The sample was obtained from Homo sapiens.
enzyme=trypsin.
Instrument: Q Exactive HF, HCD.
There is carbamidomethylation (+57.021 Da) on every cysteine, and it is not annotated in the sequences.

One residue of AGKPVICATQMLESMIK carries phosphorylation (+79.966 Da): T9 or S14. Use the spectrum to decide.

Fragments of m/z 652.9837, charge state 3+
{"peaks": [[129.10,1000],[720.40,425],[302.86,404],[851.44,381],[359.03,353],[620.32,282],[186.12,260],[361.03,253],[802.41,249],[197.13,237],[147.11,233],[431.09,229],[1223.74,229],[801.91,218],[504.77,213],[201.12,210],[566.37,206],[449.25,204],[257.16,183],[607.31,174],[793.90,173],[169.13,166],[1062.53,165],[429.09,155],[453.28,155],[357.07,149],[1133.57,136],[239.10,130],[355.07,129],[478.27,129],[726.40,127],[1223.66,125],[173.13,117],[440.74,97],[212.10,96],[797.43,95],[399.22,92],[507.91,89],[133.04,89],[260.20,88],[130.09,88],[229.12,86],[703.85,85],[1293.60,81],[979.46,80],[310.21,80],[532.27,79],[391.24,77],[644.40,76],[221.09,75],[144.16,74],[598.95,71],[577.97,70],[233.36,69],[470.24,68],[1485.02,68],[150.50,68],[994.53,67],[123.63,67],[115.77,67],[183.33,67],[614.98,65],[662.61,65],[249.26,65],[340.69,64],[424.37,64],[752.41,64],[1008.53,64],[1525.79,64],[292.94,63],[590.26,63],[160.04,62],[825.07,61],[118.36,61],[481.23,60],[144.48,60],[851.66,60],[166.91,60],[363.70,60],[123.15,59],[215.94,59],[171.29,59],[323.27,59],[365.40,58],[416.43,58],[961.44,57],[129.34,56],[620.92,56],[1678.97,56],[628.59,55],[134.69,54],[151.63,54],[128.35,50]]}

Evidence: y5 at 607.31, y6 at 720.40 and y7 at 851.44. Fits T9. Does not fit S14. The site turns out to be T9: AGKPVICAT(ph)QMLESMIK.

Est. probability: 0.99
Fragment annotation:
  129.10 y1-H2O
  130.09 y1-NH3
  133.04 C(cam) immonium
  147.11 y1
  257.16 b3
  260.20 y2
  310.21 int PVI
  363.70 b7²⁺
  391.24 y3
  399.22 b8²⁺
  440.74 b9-H3PO4²⁺
  453.28 b5
  470.24 int PVIC
  478.27 y4
  504.77 b10-H3PO4²⁺
  566.37 b6
  607.31 y5
  620.32 p-H3PO4³⁺
  703.85 y12-H3PO4²⁺
  720.40 y6
  726.40 b7
  797.43 b8
  801.91 y14-H3PO4²⁺
  802.41 y14-H3PO4²⁺ 13C
  851.44 y7
  1008.53 b10-H3PO4
  1062.53 y9-H3PO4
  1133.57 y10-H3PO4
  1293.60 y11-H3PO4